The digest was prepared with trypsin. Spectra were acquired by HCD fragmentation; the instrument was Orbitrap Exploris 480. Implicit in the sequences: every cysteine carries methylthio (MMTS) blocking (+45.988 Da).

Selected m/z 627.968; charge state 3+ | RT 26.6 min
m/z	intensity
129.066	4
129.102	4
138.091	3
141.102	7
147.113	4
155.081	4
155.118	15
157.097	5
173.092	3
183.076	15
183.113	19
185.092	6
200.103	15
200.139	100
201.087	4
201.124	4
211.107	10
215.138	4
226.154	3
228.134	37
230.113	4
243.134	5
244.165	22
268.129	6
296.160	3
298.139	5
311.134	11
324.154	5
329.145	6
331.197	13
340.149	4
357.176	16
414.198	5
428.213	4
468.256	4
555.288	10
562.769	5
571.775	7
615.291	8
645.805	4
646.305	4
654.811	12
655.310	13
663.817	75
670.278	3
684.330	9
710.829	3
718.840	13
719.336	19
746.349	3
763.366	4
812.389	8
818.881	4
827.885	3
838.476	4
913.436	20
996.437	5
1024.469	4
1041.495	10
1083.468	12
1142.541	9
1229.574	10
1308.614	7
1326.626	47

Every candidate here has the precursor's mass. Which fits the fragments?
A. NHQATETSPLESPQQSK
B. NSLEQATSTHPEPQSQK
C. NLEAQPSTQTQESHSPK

C

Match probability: 99%
Peak labels: 147.113 y1, 244.165 y2, 331.197 y3, 468.256 y4, 555.288 y5, 684.330 y6, 812.389 y7, 913.436 y8, 1041.495 y9, 1142.541 y10, 571.775 y10(2+), 1229.574 y11, 615.291 y11(2+), 1326.626 y12, 663.817 y12(2+), 763.366 y14(2+), 827.885 y15(2+), 228.134 b2, 357.176 b3, 428.213 b4, 129.102 y1-18, 226.154 y2-18, 157.097 y3-18(2+), 1024.469 y9-17, 562.769 y10-18(2+), 1308.614 y12-18, 654.811 y12-18(2+), 655.310 y12-17(2+), 718.840 y13-18(2+), 719.336 y13-17(2+), 818.881 y15-18(2+), 211.107 b2-17, 340.149 b3-17, 200.139 a2, 173.092 int. EA-28, 183.076 int. EA-18, 185.092 int. PS, 200.103 int. AQ, 201.087 int. EA, 215.138 int. LE-28, 230.113 int. TQ, 243.134 int. LE, 311.134 int. EAQ-18, 329.145 int. EAQ, 414.198 int. QPST